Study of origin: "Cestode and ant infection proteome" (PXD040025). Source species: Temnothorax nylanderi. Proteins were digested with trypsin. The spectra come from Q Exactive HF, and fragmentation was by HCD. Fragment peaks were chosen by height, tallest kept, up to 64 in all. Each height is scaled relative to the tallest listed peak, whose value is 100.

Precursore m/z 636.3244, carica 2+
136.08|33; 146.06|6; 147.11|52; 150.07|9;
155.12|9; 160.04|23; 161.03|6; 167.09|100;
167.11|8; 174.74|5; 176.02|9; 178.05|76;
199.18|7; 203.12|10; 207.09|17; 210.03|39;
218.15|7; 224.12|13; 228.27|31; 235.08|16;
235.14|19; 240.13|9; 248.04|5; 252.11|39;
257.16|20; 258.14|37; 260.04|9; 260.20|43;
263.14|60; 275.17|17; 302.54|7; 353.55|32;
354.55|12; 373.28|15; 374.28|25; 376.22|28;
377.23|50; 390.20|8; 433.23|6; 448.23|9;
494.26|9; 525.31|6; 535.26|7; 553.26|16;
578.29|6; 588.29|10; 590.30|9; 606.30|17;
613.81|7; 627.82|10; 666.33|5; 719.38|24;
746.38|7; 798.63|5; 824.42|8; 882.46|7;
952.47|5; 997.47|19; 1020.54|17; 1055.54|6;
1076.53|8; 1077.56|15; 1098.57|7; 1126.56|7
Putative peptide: H(cam)GPVSAIYDQK [leaning, 70%] or (cam)-HGPVSAIYDQK [doubtful, 20%]
Source protein: Apolipophorins (LOC112453878, A0A6J1PMU0)
Location: 194-204
Observed mass: 1270.634 Da
Matched peaks (first sequence):
a1: 167.09
y1: 147.11
b2: 252.11
y2-NH3: 258.14
Y immonium: 136.08
b7: 719.38
y2-H2O: 257.16
b9: 997.47
b6: 606.30
y9: 1020.54
y2: 275.17
y4: 553.26
y10: 1077.56
a2: 224.12
prec-NH3++: 627.82
b6-H2O: 588.29
b4: 448.23
y3: 390.20
y7: 824.42
b8: 882.46
b5: 535.26